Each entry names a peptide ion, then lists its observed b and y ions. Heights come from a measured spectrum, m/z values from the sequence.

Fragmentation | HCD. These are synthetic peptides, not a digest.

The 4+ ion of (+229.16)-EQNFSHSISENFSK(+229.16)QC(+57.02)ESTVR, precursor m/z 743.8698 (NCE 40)
175.1190 47 y1
274.1874 5 y2
359.2128 20 b1
375.2350 2 y3
462.2671 20 y4
486.7405 23 b6++
487.2714 36 b2
530.2565 27 b7++
586.7985 4 b8++
591.3097 6 y5
601.3143 100 b3
618.8320 4 y8++
630.3145 3 b9++
662.3480 16 y9++
713.3548 4 y16+++
735.8823 13 y10++
748.3827 61 b4
751.3403 11 y6
751.8573 3 b11++
792.9037 14 y11++
835.4147 96 b5
857.4250 10 y12++
879.3989 14 y7
900.9410 48 y13++
933.4534 3 b20+++
957.4830 23 y14++
972.4736 6 b6
1000.9991 28 y15++
1069.5286 8 y16++
1236.6567 4 y8
1323.6888 6 y9

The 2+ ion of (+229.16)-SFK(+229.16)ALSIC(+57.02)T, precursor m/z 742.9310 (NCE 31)
120.0655 1 y1
280.0962 25 y2
317.2022 5 b1
393.1802 2 y3
446.7865 17 b4++
464.2707 5 b2
480.2122 1 y4
503.3285 49 b5++
546.8445 100 b6++
603.3865 72 b7++
683.4019 91 b8++
821.5286 8 b3
892.5657 8 b4
1005.6497 14 b5
1021.5913 6 y7
1092.6818 22 b6
1168.6598 7 y8
1205.7659 10 b7

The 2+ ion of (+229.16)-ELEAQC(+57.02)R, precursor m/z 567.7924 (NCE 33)
175.1190 73 y1
335.1496 16 y2
359.2128 43 b1
472.2969 30 b2
534.2453 77 y4
601.3395 100 b3
663.2879 29 y5
672.3766 62 b4
776.3719 55 y6
800.4351 74 b5
960.4658 31 b6

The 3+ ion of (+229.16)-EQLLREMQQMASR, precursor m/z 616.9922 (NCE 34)
175.1190 88 y1
262.1510 18 y2
333.1881 20 y3
359.2128 23 b1
435.2740 46 b5++
464.2286 34 y4
487.2714 45 b2
499.7953 15 b6++
565.3155 34 b7++
592.2872 34 y5
600.3555 86 b3
625.3106 12 y10++
629.3448 49 b8++
681.8527 14 y11++
693.3741 100 b9++
713.4395 31 b4
720.3458 23 y6
745.8820 46 y12++
758.8943 57 b10++
794.4128 54 b11++
837.9289 57 b12++
851.3862 25 y7
980.4288 26 y8

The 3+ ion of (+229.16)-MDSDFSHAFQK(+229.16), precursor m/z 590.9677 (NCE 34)
326.2050 2 y3++
361.2107 3 b1
376.2757 44 y1
430.2530 24 y5++
473.7690 6 y6++
476.2376 11 b2
504.3343 50 y2
525.2316 64 b7++
560.7502 47 b8++
563.2697 4 b3
634.2844 10 b9++
648.3327 4 y9++
651.4027 100 y3
678.2966 53 b4
698.3137 4 b10++
722.4398 75 y4
825.3651 25 b5
859.4988 6 y5
912.3970 82 b6
946.5308 1 y6
1049.4559 3 b7

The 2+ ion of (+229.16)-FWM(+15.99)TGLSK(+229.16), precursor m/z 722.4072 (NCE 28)
376.2757 34 y1
377.2386 100 b1
463.3078 42 y2
534.2915 3 y7++
563.3179 43 b2
576.3918 10 y3
633.4133 45 y4
710.3533 22 b3
734.4610 47 y5
811.4010 12 b4
868.4225 5 b5
881.4964 15 y6
981.5065 9 b6
1067.5757 20 y7

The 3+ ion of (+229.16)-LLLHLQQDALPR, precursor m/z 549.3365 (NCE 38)
175.1190 6 y1
272.1717 14 y2
343.2543 12 b1
353.7443 59 b4++
385.2558 5 y3
410.2863 11 b5++
456.2929 22 y4
456.3383 22 b2
474.3156 11 b6++
538.3449 3 b7++
539.2936 5 y9++
569.4224 100 b3
571.3198 17 y5
595.8584 12 b8++
631.3770 6 b9++
699.3784 28 y6
706.4813 22 b4
819.5654 4 b5
827.4370 29 y7
940.5211 15 y8
1077.5800 1 y9

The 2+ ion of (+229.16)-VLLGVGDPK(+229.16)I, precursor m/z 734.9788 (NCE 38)
329.2386 30 b1
442.3227 26 b2
489.3598 3 y2
555.4067 15 b3
586.4125 100 y3
612.4282 12 b4
669.4315 3 b9++
701.4395 2 y4
711.4966 7 b5
758.4610 5 y5
768.5181 3 b6
857.5294 1 y6
883.5450 33 b7
914.5508 7 y7
1027.6349 4 y8
1140.7190 4 y9

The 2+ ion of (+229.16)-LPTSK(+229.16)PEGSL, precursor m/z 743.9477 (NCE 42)
132.1019 2 y1
219.1339 2 y2
343.2543 100 b1
405.1980 1 y4
440.3070 4 b2
493.3260 9 b5++
502.2508 20 y5
541.3547 7 b3
572.8242 2 y9++
606.3737 7 b7++
628.3867 7 b4
634.8843 3 b8++
678.4004 3 b9++
859.5087 8 y6
946.5406 8 y7
1047.5884 6 y8
1144.6411 34 y9

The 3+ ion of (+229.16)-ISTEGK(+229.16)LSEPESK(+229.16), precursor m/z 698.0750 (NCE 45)
343.2543 52 b1
345.2052 2 y4++
376.2757 35 y1
430.2863 23 b2
463.3078 50 y2
531.3340 12 b3
537.8316 13 b6++
592.3503 14 y3
594.3737 8 b7++
637.8896 8 b8++
660.3766 27 b4
688.4135 17 y8++
689.4031 100 y4
702.4109 7 b9++
716.9242 5 y9++
717.3980 14 b5
815.4586 3 b11++
818.4457 10 y5
875.4854 7 y12++
905.4777 20 y6
1018.5618 10 y7
1074.6559 8 b6